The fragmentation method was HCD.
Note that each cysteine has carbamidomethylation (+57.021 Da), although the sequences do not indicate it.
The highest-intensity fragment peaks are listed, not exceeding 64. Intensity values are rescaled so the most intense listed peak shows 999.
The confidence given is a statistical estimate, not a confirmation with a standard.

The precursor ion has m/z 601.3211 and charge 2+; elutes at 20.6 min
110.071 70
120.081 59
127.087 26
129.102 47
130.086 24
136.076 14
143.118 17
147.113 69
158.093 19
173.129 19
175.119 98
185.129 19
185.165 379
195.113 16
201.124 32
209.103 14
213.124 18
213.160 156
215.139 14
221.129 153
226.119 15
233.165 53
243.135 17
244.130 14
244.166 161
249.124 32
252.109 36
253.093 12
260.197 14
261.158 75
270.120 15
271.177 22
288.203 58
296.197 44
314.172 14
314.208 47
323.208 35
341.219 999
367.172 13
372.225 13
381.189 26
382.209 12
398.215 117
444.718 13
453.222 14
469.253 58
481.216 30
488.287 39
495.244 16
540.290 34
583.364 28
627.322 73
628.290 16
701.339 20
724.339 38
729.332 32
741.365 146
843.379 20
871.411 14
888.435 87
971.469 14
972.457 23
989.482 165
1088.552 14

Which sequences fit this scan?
{"LVTFNSAAHNK": "99%"}

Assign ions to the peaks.
147.113 is y1 | 261.158 is y2 | 398.215 is y3 | 469.253 is y4 | 540.290 is y5 | 627.322 is y6 | 741.365 is y7 | 888.435 is y8 | 444.718 is y8^2 | 989.482 is y9 | 495.244 is y9^2 | 1088.552 is y10 | 213.160 is b2 | 314.208 is b3 | 129.102 is y1-H2O | 130.086 is y1-NH3 | 244.130 is y2-NH3 | 381.189 is y3-NH3 | 724.339 is y7-NH3 | 871.411 is y8-NH3 | 971.469 is y9-H2O | 972.457 is y9-NH3 | 296.197 is b3-H2O | 185.165 is a2 | 173.129 is int. VT-CO | 201.124 is int. VT | 209.103 is int. AH | 221.129 is int. TF-CO | 249.124 is int. TF | 252.109 is int. HN | 367.172 is int. SAAH | 110.071 is H immonium | 120.081 is F immonium

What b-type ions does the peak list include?
b2 and b3.

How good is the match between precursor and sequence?
The calculated m/z is 601.3198, so the error is +2.1 ppm.

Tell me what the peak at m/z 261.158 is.
The signal at m/z 261.158 corresponds to y2, namely the last 2 residues (NK), charge 1+.

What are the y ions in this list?
y1, y2, y3, y4, y5, y6, y7, y8, y9 and y10.